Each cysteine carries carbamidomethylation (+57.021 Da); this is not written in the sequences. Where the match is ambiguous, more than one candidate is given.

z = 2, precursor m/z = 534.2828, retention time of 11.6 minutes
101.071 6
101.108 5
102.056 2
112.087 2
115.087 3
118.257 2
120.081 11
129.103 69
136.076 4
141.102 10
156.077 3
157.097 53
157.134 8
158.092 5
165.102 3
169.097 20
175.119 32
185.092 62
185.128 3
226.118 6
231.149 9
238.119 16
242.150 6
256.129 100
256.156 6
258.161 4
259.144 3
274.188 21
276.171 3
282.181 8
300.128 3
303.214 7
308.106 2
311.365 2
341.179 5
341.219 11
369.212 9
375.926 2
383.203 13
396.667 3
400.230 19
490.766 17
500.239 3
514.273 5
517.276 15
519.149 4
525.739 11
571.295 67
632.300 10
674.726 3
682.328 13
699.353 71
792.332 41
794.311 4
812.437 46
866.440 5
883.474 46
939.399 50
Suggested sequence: SPALQGNPQR, 99%
Modifications: none
Elemental formula: C44H74N16O15
Backbone bonds with an ion: 8 of 9
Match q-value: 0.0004
Residues the ladder does not order: P8-Q9
Ion assignments:
- imm(Q), 101.071
- imm(R-NH3), 112.087
- int PA-CO, 141.102
- a2, 157.097
- int AL-CO, 157.134
- y1-NH3, 158.092
- int PA, 169.097
- y1, 175.119
- b2, 185.092
- int AL, 185.128
- int PQ, 226.118
- b3-H2O, 238.119
- int LQ, 242.150
- b3, 256.129
- int PAL, 282.181
- int QGN, 300.128
- a4, 341.219
- b4, 369.212
- y3-NH3, 383.203
- y3, 400.230
- y9(2+), 490.766
- y4, 514.273
- y5, 571.295
- y6-NH3, 682.328
- y6, 699.353
- y7, 812.437
- y8-NH3, 866.440
- y8, 883.474
Likely interfering peptide: KFCDNEVR (2+, m/z 534.25): y2 274.188, b2 276.171, y4 517.276, y5 632.300, y6 792.332, b6 794.311, y7 939.399

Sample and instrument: Enzyme used for proteolysis: trypsin. MS2 spectra: HCD, acquired on Q Exactive HF.